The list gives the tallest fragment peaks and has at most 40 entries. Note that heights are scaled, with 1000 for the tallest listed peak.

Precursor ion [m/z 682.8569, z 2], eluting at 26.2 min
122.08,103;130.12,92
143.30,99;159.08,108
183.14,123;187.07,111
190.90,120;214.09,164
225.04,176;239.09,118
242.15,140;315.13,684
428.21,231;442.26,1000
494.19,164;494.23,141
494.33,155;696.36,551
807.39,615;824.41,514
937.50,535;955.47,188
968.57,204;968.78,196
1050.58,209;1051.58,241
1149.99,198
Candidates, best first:
#1 DAQLIQGLEYSK, 90%
Theoretical neutral mass: 1363.6983 Da
Error: +0.7 ppm
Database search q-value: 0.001
Organism: Spironucleus salmonicida
Residues whose order the peaks leave open: D1-A2, G7-K12
Fragment assignments: 159.08 a2; 187.07 b2; 242.15 int QL; 315.13 b3; 428.21 b4; 696.36 y6; 807.39 y7-17; 824.41 y7; 937.50 y8; 1050.58 y9; 1051.58 y9 isotope

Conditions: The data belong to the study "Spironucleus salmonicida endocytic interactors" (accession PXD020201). The sample derives from Spironucleus salmonicida. Sample conditions: extract: native anti-HA co-immunoprecipitation eluate. Enzyme used for proteolysis: trypsin. Instrument used: Orbitrap Fusion Lumos.